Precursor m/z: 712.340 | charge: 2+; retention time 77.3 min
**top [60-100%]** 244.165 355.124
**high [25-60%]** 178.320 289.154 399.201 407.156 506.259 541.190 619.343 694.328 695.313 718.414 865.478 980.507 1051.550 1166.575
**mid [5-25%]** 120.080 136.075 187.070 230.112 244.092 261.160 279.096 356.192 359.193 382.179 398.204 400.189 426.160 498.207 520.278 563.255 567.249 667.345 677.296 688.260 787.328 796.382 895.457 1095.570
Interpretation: EGADADFVIFDPK
How sure: near certain
Next best: none close
Backbone bonds with an ion: 10 of 12
Measured neutral mass: 1422.665 Da
Order taken from the database: E1-G2, P12-K13
Fragment annotation:
- 244.165: y2
- 359.193: y3
- 506.259: y4
- 619.343: y5
- 718.414: y6
- 865.478: y7
- 980.507: y8
- 1051.550: y9
- 1166.575: y10
- 187.070: b2
- 355.124: b4-18
- 426.160: b5-18
- 541.190: b6-18
- 688.260: b7-18
- 787.328: b8-18
- 230.112: a3
- 244.092: int. GAD
- 261.160: int. IF
- 120.080: F immonium

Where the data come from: The study covers Yarrowia lipolytica and Rhodotorula toruloides. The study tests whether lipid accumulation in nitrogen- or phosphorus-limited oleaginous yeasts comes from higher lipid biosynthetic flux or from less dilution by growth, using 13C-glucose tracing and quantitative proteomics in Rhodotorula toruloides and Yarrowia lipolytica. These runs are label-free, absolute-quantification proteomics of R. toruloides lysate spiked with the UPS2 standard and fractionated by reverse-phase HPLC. The protease used was trypsin. Note that fragmentation was by HCD.